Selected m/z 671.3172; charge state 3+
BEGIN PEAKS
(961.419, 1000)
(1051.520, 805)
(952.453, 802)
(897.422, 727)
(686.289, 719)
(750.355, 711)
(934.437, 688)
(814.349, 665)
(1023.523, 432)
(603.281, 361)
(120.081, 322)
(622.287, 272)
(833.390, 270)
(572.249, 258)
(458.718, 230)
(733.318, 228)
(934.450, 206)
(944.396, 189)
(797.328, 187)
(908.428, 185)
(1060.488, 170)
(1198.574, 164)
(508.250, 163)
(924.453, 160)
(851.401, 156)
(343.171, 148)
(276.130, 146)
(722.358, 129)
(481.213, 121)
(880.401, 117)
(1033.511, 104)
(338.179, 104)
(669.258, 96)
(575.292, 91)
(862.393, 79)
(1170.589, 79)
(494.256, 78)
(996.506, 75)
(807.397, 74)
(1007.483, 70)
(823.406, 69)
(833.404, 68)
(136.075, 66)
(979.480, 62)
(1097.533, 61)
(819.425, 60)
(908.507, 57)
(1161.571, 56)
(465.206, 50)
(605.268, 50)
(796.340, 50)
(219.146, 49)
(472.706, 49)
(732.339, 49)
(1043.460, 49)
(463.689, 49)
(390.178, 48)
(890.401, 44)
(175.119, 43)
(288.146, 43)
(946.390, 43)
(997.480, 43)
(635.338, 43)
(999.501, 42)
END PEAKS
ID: DARPYFTTVFQNSM[+15.9949]YR (confidence 99%)
Modifications: oxidation on M14
Molecular formula: C90H130N24O27S
Cleavages seen: 11 of 15
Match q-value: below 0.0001
Order not fixed by the main ion series: D1-R3, P4-Y5, S13-M14
What each peak is:
  961.419 y7
  1051.520 b9
  952.453 b8
  897.422 y7-CH4SO
  686.289 y5
  750.355 b6
  934.437 b8-H2O
  814.349 y6
  1023.523 a9
  603.281 b5
  120.081 immonium F
  833.390 b7-H2O
  572.249 y4
  733.318 b6-NH3
  944.396 y7-NH3
  797.328 y6-NH3
  1060.488 y8
  1198.574 b10
  508.250 y4-CH4SO
  924.453 a8
  851.401 b7
  343.171 b3
  722.358 a6
  481.213 y7²⁺
  1033.511 b9-H2O
  338.179 y2
  669.258 y5-NH3
  575.292 a5
  1170.589 a10
  823.406 a7
  136.075 immonium Y
  1097.533 y9-CH4SO
  796.340 y6-H2O
  472.706 y7-NH3²⁺
  732.339 b6-H2O
  1043.460 y8-NH3
  390.178 internal FQN
  175.119 y1

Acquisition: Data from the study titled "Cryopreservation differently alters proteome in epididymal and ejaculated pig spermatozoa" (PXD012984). The origin of the sample is Sus scrofa domesticus. The peptides come from proteins digested with trypsin. Instrument: TripleTOF 5600.